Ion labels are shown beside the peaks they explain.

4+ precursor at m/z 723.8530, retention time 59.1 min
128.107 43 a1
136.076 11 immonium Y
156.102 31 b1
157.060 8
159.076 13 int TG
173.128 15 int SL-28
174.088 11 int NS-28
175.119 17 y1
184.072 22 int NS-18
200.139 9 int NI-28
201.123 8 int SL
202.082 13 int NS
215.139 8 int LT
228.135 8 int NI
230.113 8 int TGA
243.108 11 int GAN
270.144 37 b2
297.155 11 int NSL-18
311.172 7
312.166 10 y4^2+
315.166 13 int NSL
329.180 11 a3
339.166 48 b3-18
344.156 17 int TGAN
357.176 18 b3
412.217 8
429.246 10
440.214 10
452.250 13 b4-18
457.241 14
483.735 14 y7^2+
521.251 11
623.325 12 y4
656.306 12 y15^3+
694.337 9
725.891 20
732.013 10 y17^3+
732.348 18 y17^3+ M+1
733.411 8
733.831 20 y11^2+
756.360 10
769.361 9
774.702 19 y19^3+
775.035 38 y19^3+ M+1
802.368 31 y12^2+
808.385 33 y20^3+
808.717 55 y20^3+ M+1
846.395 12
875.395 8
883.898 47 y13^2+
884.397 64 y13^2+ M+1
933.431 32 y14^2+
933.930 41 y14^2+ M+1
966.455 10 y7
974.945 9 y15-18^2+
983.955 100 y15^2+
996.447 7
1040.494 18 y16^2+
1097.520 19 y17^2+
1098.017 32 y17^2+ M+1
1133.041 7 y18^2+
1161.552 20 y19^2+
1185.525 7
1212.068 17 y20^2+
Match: (+42.01)-INSLTGANITVYHTFHDEVDEYRR
Posterior probability: 0.99
PTMs: acetylation on the N-terminus
Elemental formula: C127H190N36O42
Monoisotopic mass: 2891.3838 Da
Backbone bonds with an ion: 16 of 23
Organism: Homo sapiens
Measured neutral mass: 2891.383 Da

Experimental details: Source species: Homo sapiens. The peptides result from digestion with trypsin. The peptide ions were fragmented by HCD.